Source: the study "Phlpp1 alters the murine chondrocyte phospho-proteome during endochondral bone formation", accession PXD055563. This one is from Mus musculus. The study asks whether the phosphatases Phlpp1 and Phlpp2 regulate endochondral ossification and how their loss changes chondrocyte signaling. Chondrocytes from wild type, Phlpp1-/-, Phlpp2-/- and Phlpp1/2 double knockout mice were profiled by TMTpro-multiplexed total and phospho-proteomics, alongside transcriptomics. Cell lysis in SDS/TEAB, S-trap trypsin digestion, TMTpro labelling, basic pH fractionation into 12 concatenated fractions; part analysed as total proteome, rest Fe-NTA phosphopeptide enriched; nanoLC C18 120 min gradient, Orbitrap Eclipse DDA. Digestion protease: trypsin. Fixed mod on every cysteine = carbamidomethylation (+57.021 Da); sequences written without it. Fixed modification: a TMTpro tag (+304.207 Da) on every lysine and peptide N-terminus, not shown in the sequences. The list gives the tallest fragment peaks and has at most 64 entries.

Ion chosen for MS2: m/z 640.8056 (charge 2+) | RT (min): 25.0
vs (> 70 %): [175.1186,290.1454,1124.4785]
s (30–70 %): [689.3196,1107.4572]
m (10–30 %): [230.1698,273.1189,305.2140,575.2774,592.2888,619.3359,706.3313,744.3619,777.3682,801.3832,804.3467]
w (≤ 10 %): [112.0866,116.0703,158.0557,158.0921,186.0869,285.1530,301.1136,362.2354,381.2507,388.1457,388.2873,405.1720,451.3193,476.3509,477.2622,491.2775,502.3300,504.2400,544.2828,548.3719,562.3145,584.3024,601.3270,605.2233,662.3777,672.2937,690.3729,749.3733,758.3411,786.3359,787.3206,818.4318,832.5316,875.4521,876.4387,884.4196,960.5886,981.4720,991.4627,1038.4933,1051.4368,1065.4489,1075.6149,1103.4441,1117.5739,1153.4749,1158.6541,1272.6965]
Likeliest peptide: GDN(+0.98)NAVDDR [0.99]
PTMs: deamidation on N3
Chemical formula: C44[13C]7H82N14[15N]2O22
Calculated mass: 1279.5965 Da
Mass error: +0.1 ppm
Explained intensity: 55%
Bond coverage: 8 of 8
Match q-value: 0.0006
Source protein: Signal peptidase complex catalytic subunit SEC11A (Sec11a, Q9R0P6)
Position in protein: 115-123
Protein's organism: Mus musculus
Measured neutral mass: 1279.597 Da
Order taken from the database: none
Annotation: y1 175.1186; y2 290.1454; y3 405.1720; y4 504.2400; y5 575.2774; y6 689.3196; y7 804.3467; b1 362.2354; b2 477.2622; b3 592.2888; b4 706.3313; b5 777.3682; b6 876.4387; b7 991.4627; y1-NH3 158.0921; y2-NH3 273.1189; y3-NH3 388.1457; y6-NH3 672.2937; y7-H2O 786.3359; y7-NH3 787.3206; a5 749.3733; int NA 186.0869; int NAV 285.1530; int N(+0.98)NA 301.1136; immonium R-NH3 112.0866; intact tag 305.2140